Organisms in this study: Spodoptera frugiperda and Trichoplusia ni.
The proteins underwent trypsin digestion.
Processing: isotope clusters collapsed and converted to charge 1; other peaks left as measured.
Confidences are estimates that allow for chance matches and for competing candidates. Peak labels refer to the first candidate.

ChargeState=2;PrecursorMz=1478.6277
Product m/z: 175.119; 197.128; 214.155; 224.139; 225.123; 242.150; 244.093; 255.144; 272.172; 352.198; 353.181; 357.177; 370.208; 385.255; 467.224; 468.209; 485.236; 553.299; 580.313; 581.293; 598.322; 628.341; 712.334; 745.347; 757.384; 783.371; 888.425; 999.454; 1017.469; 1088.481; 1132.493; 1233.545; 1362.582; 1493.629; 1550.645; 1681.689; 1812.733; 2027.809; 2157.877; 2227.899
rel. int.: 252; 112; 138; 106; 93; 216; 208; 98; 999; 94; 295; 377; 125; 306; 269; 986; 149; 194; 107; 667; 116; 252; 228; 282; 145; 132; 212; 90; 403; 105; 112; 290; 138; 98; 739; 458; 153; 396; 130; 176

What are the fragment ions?
mz,ion
175.119,y1
272.172,y2
385.255,y3
628.341,y5
757.384,y6
888.425,y7
1017.469,y8
1132.493,y9
1233.545,y10
1362.582,y11
1493.629,y12
1550.645,y13
1681.689,y14
1812.733,y15
2027.809,y17
2227.899,y19
242.150,b2
370.208,b3
485.236,b4
598.322,b5
255.144,y2-NH3
224.139,b2-H2O
225.123,b2-NH3
352.198,b3-H2O
353.181,b3-NH3
467.224,b4-H2O
468.209,b4-NH3
580.313,b5-H2O
581.293,b5-NH3
712.334,b6-NH3
783.371,b7-NH3
214.155,a2
244.093,internal QD
357.177,internal LQD

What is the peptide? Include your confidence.
QLQDLMAESQMMGMETDEMENEIPR - almost certain

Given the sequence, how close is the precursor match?
Calc. m/z 1478.6287, error -0.7 ppm.

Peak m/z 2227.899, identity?
m/z 2227.899 corresponds to y19, i.e. the last 19 residues (AESQMMGMETDEMENEIPR), charge 1+.

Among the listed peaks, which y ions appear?
y1, y2, y3, y5, y6, y7, y8, y9, y10, y11, y12, y13, y14, y15, y17 and y19.